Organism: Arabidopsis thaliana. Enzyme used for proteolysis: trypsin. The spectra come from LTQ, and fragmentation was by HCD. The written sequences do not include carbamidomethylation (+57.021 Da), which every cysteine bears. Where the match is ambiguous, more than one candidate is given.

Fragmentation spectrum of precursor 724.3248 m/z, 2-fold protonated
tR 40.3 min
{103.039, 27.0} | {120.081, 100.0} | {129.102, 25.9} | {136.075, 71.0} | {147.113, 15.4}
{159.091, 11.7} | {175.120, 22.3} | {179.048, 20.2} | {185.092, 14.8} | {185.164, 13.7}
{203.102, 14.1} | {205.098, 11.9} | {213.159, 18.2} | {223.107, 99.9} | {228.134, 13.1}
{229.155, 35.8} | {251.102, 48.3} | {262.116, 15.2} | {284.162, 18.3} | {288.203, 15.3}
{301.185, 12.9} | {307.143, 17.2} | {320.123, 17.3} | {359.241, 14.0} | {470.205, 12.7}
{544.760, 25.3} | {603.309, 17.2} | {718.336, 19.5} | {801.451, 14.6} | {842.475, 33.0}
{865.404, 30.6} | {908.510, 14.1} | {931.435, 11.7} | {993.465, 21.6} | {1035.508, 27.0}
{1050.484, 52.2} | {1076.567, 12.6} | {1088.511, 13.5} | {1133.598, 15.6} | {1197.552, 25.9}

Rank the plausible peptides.
1) SYFGGAFDEDAIR | 99%

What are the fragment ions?
F immonium = 120.08, a2 = 223.11, Y immonium = 136.08, y10 = 1050.48, b2 = 251.10, y7 = 865.40, y11 = 1197.55, y1 = 175.12, y9 = 993.47, y6 = 718.34, y5 = 603.31, y2 = 288.20, internal-FGG = 262.12, y3 = 359.24, internal-FG = 205.10

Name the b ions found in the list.
b2.